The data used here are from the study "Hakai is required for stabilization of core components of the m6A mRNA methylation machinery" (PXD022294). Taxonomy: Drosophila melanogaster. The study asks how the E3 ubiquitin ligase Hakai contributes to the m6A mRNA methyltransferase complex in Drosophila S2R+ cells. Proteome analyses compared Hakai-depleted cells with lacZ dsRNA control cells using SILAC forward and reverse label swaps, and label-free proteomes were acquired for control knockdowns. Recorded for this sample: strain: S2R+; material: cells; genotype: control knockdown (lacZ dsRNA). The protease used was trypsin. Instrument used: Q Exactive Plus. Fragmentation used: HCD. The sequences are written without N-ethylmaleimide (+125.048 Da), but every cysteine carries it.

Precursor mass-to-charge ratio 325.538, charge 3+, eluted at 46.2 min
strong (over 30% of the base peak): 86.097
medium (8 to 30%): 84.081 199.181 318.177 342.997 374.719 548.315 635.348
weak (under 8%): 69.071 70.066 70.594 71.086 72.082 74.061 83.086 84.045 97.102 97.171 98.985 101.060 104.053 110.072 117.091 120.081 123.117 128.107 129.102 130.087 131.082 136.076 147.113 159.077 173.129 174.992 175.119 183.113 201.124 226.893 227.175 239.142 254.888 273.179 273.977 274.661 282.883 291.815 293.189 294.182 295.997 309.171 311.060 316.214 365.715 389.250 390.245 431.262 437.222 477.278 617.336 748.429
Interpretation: ILLSASSKR
Probability correct: 99%
Mods: none | Chemical formula: C42H79N13O13 | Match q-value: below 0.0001 | Measured neutral mass: 973.592 Da
What each peak is:
- y1, 175.119
- y3, 390.245
- y4, 477.278
- y4++, 239.142
- y5, 548.315
- y5++, 274.661
- y6, 635.348
- y6++, 318.177
- y7, 748.429
- y7++, 374.719
- y8++, 431.262
- b2, 227.175
- y6-H2O, 617.336
- y6-H2O++, 309.171
- y7-H2O++, 365.715
- a2, 199.181
- int(SA-CO), 131.082
- int(SA), 159.077
- int(LS-CO), 173.129
- int(LS-H2O), 183.113
- int(LS), 201.124
- imm(K-NH3), 84.081
- imm(L/I), 86.097